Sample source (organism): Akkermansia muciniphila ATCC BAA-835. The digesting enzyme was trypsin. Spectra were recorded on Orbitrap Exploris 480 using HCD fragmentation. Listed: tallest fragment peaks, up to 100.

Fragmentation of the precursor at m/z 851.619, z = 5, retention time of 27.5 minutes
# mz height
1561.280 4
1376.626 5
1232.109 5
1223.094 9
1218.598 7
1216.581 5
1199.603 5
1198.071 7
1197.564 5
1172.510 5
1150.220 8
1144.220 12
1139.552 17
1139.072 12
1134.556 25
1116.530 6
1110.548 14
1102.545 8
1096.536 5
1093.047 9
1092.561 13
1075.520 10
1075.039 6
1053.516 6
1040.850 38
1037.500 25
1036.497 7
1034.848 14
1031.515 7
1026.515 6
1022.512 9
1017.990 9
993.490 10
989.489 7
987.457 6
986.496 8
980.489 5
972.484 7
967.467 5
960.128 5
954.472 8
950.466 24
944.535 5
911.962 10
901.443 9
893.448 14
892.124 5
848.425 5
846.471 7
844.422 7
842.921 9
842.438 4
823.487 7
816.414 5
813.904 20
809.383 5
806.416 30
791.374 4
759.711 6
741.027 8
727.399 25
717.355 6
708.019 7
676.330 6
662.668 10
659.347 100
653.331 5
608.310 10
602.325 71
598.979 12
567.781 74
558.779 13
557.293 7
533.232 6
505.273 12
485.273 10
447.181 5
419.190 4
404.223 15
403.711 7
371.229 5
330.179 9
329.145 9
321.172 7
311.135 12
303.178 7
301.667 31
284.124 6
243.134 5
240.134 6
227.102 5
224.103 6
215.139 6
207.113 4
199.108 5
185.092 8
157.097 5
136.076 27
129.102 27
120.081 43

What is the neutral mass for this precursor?
It is 4253.059 Da, since (m/z − 1.00728) × 5 gives that value.

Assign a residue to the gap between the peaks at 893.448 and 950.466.
A difference of 57.018 is observed; it matches glycine (G), residue mass 57.021.

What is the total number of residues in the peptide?
40 amino acid residues.

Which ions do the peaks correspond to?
{"imm F": 120.081, "imm Y": 136.076, "int. PS-CO": 157.097, "int. PS": 185.092, "int. TP": 199.108, "a2": 215.139, "int. PE": 227.102, "b2": 243.134, "int. PEG": 284.124, "y6++": 301.667, "y3": 303.178, "y7-H2O++": 321.172, "int. PSGS": 329.145, "y7++": 330.179, "b3": 371.229, "y8++": 403.711, "y4": 404.223, "y5": 505.273, "int. PSGSFG": 533.232, "b5": 557.293, "y12-H2O++": 558.779, "y12++": 567.781, "y6": 602.325, "b16+++": 608.310, "y7": 659.347, "b17+++": 662.668, "b7": 727.399, "b20+++": 759.711, "y8": 806.416, "b14++": 813.904, "y25+++": 844.422, "b24+++": 892.124, "y9": 893.448, "b16++": 911.962, "y10": 950.466, "y20-H2O++": 980.489, "b27+++": 986.496, "y20++": 989.489, "b17++": 993.490, "y21++": 1017.990, "y11": 1037.500, "b28+++": 1040.850, "y22++": 1053.516, "b18++": 1075.039, "b19++": 1110.548, "y12-H2O": 1116.530, "y12": 1134.556, "y32+++": 1144.220, "b32+++": 1150.220, "y24++": 1216.581, "b22++": 1223.094}

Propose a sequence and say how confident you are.
* LEKGEGLPQYMKDHPVYYAGPAKTPEGYPSGSFGPTTAGR (confidence 99%)

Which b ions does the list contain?
b2, b3, b5, b7, b14, b16, b17, b18, b19, b20, b22, b24, b27, b28 and b32.